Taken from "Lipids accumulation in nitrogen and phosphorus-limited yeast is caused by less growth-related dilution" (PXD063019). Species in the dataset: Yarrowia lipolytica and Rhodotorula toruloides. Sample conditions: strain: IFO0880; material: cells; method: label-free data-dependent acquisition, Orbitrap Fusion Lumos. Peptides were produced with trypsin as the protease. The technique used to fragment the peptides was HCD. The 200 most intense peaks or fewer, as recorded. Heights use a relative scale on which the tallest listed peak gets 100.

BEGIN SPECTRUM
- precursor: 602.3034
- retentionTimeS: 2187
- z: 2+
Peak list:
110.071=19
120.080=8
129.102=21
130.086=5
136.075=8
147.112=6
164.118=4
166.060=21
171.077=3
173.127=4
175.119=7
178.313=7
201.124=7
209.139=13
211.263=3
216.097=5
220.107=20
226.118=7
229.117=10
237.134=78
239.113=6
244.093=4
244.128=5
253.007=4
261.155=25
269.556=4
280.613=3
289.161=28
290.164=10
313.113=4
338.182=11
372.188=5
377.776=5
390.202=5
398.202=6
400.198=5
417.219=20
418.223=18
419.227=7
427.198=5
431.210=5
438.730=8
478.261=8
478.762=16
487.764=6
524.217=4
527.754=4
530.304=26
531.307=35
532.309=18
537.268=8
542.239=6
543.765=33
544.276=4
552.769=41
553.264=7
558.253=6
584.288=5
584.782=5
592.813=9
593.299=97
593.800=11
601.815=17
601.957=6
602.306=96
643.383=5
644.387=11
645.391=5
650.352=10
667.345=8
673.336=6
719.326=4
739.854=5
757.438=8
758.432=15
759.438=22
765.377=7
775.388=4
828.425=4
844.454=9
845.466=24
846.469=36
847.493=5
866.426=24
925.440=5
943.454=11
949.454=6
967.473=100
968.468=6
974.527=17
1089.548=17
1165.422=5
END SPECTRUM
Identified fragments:
| m/z | ion |
|---|---|
| 147.11 | y1 |
| 261.16 | y2 |
| 390.20 | y3 |
| 537.27 | y4 |
| 650.35 | y5 |
| 765.38 | y6 |
| 866.43 | y7 |
| 967.47 | y8 |
| 552.77 | y9^2 |
| 237.13 | b2 |
| 338.18 | b3 |
| 667.35 | b6 |
| 943.45 | b8 |
| 129.10 | y1-H2O |
| 130.09 | y1-NH3 |
| 244.13 | y2-NH3 |
| 372.19 | y3-H2O |
| 949.45 | y8-H2O |
| 543.77 | y9-H2O^2 |
| 925.44 | b8-H2O |
| 209.14 | a2 |
| 593.30 | precursor-H2O^2 |
| 602.31 | precursor^2 |
| 201.12 | DL-CO internal |
| 216.10 | EN-CO internal |
| 229.12 | DL internal |
| 239.11 | HT internal |
| 244.09 | EN internal |
| 110.07 | H immonium |
| 120.08 | F immonium |
| 593.80 | precursor-H2O^2 M+1 |
| 968.47 | y8 M+1 |
ID: VHTTDLFENK
Match confidence: firm, 99%
Molecular formula: C53H82N14O18; Precursor mass error: -0.8 ppm; Order not fixed by the main ion series: none